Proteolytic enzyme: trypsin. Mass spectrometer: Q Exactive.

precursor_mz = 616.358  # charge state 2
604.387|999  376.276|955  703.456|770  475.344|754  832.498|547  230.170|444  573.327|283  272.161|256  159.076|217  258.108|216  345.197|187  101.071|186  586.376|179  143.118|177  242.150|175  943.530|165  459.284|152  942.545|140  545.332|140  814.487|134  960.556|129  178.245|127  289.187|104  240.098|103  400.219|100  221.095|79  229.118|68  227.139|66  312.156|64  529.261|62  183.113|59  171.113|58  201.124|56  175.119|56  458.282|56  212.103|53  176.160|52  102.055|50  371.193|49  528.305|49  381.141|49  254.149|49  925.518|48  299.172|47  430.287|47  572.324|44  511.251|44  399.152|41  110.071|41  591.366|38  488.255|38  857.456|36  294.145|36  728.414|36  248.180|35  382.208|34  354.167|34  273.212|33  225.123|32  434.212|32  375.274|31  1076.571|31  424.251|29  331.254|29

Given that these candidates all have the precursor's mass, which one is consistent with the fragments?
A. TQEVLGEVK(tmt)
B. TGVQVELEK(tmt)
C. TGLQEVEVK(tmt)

C; TGLQEVEVK(tmt). Counting the matched b and y ions gives 3 for A, 2 for B and 10 for C.

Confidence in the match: 0.99
Peak annotations:
y3: 604.387
y1: 376.276
y4: 703.456
y2: 475.344
y5: 832.498
tag ion: 230.170
b3: 272.161
b2: 159.076
internal QE: 258.108
imm Q: 101.071
y3-H2O: 586.376
internal GL-CO: 143.118
internal LQ: 242.150
y6-NH3: 943.530
y6-H2O: 942.545
y5-H2O: 814.487
y6: 960.556
internal QE-H2O: 240.098
b4: 400.219
internal EV: 229.118
b5: 529.261
internal GL: 171.113
internal EV-CO: 201.124
imm E: 102.055
internal LQE: 371.193
b3-H2O: 254.149
internal GLQ: 299.172
b5-H2O: 511.251
b4-H2O: 382.208